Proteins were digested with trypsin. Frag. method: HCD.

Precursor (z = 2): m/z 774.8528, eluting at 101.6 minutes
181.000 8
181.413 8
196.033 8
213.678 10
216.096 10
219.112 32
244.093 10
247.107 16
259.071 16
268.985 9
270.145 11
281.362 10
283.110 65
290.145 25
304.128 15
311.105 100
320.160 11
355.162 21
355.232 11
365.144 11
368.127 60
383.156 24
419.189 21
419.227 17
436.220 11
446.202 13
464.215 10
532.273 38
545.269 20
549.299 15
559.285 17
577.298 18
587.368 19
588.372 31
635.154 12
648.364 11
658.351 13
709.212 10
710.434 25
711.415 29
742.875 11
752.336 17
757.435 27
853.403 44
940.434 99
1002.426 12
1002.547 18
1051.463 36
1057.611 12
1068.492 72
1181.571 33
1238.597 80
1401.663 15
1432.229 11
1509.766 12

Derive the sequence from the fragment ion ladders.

Precursor m/z 774.8528 at 2+ works out to 1547.691 Da neutral mass.

y series, C-terminal residue first, counted from water plus a proton (19.018):
y2 290.145: +271.127 = possibly D + R (order not shown)
y3 419.189: +129.044 = E
y4 532.273: +113.084 = L/I
y? 853.403: +321.130 = a gap of unknown composition
y? 940.434: +87.031 = S
y? 1068.492: +128.058 = Q
y? 1181.571: +113.079 = L/I
y? 1238.597: +57.026 = G
y? 1401.663: +163.066 = Y
Step from the last y ion to MH+: 147.04 = M(+15.99)

b series, N-terminal residue first, counted from a proton (1.007):
b2 311.105: +310.098 = possibly M(+15.99) + Y (order not shown)
b3 368.127: +57.022 = G

Combined: M[+15.9949]YGLQS(321.130 Da)LE(271.127 Da). These steps give only the mass of each gap. L stands for leucine or isoleucine, which have the same mass.

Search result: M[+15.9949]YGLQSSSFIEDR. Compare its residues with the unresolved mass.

SSF weighs 321.132, for the gap of 321.130.
DR weighs 271.128, for the gap of 271.127.
The whole peptide comes to 1547.693 Da, against 1547.691 measured.

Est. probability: 0.99
Fragment matches:
- 290.145: y(2)
- 419.189: y(3)
- 532.273: y(4)
- 853.403: y(7)
- 940.434: y(8)
- 1068.492: y(9)
- 1181.571: y(10)
- 1238.597: y(11)
- 1401.663: y(12)
- 311.105: b(2)
- 368.127: b(3)
- 1051.463: y(9)-NH3
- 247.107: b(2)-CH4SO
- 304.128: b(3)-CH4SO
- 545.269: b(5)-CH4SO
- 283.110: a(2)
- 216.096: int. QS